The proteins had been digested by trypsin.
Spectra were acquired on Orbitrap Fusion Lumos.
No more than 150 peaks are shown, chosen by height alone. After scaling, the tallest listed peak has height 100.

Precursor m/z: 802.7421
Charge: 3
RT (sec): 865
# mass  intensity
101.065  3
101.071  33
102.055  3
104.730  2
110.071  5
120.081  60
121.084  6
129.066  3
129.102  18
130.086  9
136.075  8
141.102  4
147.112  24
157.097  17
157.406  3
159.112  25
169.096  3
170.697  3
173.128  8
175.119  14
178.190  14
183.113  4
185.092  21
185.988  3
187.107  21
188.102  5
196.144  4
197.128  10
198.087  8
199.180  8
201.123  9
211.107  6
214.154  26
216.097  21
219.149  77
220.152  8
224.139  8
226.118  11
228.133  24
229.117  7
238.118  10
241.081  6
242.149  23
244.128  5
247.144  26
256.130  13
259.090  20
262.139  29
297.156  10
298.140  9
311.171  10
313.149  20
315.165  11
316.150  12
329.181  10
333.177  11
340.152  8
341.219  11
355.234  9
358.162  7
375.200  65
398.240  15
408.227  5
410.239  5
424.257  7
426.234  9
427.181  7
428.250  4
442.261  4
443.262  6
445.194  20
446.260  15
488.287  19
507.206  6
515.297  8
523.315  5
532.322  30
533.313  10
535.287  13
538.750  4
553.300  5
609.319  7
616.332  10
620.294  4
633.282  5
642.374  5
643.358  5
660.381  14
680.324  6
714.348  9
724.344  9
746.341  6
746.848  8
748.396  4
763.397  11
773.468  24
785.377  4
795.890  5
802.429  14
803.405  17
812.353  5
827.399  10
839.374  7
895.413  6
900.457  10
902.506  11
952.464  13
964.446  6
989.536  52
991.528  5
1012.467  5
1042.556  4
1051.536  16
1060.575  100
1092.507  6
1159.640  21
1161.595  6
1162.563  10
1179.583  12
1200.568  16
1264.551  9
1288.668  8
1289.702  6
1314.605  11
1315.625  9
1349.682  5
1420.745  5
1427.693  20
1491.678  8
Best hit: FVQLINTVLNGDQHFM[+15.9949]SALDK (near certain)
Modifications: oxidation on M16 | Molecular formula: C107H168N28O33S | Calculated monoisotopic mass: 2405.2049 Da | Precursor error: -0.2 ppm | Cleavages seen: 13 of 20 | Neutral mass: 2405.204 Da | Residues the ladder does not order: F1-V2, I5-T7, L9-N10, G11-D12, M16-S17, A18-L19
Peak annotations: y1 (147.112) | y2 (262.139) | y4 (446.260) | y6 (680.324) | y7 (827.399) | y8 (964.446) | y9 (1092.507) | y11 (1264.551) | y13 (1491.678) | y13²⁺ (746.341) | y14²⁺ (795.890) | b2 (247.144) | b3 (375.200) | b4 (488.287) | y1-H2O (129.102) | y1-NH3 (130.086) | y2-H2O (244.128) | y4-H2O (428.250) | y7-CH4SO (763.397) | y8-CH4SO (900.457) | y12-CH4SO (1314.605) | y13-CH4SO²⁺ (714.348) | a2 (219.149) | int. NTV-H2O (297.156) | int. INT-H2O (311.171) | int. NTV (315.165) | int. INT (329.181) | int. QLI (355.234) | int. LINT (442.261) | imm. Q (101.071) | imm. H (110.071) | imm. F (120.081) | imm. F M+1 (121.084) | a2 M+1 (220.152) | y13²⁺ M+1 (746.848)